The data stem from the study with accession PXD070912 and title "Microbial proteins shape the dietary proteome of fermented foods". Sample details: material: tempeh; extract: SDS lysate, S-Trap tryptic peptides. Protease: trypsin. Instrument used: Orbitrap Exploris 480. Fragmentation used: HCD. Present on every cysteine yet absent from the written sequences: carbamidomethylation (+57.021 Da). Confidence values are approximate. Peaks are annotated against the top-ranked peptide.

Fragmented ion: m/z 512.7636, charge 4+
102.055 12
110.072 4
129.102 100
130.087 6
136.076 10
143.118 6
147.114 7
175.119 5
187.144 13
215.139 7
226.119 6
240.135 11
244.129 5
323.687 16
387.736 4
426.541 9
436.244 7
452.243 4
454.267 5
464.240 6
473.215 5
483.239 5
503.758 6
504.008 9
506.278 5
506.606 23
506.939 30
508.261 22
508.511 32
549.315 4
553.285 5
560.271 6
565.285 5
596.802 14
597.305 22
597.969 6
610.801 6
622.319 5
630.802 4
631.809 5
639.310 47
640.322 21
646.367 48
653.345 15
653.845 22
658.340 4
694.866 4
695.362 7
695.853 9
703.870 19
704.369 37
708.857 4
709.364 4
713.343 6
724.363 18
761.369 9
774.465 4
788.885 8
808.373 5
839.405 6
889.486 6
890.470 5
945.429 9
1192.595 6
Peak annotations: y1 (147.114), y4 (436.244), y5 (565.285), y7 (808.373), y8 (945.429), y8++ (473.215), y10++ (610.801), y11++ (639.310), y11+++ (426.541), y12++ (695.853), y12+++ (464.240), y13++ (724.363), y13+++ (483.239), y14++ (788.885), y15++ (839.405), y17+++ (640.322), b6 (658.340), y1-H2O (129.102), y1-NH3 (130.087), y11-NH3++ (630.802), b2-H2O (240.135), b4-H2O (454.267), a1 (102.055), precursor-H2O++++ (508.261), precursor-NH3++++ (508.511), immonium H (110.072)
Proposed sequence: EKLTEGLGFKHDQESTTK - very strong
Modified residues: none | Calculated mass: 2047.0222 Da | Error: +1.5 ppm | Explained intensity: 47% | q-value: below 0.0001 | Observed mass: 2047.025 Da | Stretches of unproven order: K2-L3, F9-K10, D12-Q13, S15-T17
Another precursor seems to contribute: KTISSEDKPFNLR, charge 3, m/z 512.28; its peaks: y1 (175.119), y4 (549.315), y5 (646.367), b7 (761.369), y6 (774.465), y7 (889.486), y10 (1192.595)